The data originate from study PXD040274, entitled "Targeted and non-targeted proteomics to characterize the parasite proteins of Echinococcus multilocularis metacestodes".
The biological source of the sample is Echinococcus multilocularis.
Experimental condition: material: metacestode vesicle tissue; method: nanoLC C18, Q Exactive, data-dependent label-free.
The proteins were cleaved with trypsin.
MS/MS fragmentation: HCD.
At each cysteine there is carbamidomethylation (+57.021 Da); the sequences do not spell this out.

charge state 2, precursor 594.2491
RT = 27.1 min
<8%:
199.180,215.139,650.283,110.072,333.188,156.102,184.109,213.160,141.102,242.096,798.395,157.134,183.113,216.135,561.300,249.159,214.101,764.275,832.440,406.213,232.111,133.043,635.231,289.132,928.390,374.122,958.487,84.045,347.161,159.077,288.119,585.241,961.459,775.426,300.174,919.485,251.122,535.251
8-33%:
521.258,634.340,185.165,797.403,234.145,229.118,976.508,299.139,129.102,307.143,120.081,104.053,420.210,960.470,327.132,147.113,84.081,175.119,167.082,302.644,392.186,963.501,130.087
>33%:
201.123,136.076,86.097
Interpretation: QMMFDEVCK (0.90)
Mods: only the fixed ones | Calculated mass: 1186.4821 Da | Explained intensity: 19% | Bonds covered: 6 of 8 | Organism: Echinococcus multilocularis | Residues whose order the peaks leave open: Q1-M2, M3-F4
Fragment matches:
84.045: immonium E-18
84.081: immonium K-17
104.053: immonium M
120.081: immonium F
129.102: y1-18
130.087: y1-17
133.043: immonium C(cam)
147.113: y1
232.111: a2
242.096: b2-18
289.132: y2-18
307.143: y2
374.122: b3-17
406.213: y3
535.251: y4
585.241: prec-18^2
635.231: b5-18
650.283: y5
764.275: b6-18
928.390: y7
Apparently also in the isolation window: VIGSGTILDSAR (2+), giving y1 175.119, b2 213.160, y3 333.188, y5 561.300, y7 775.426, y9 919.485, y10 976.508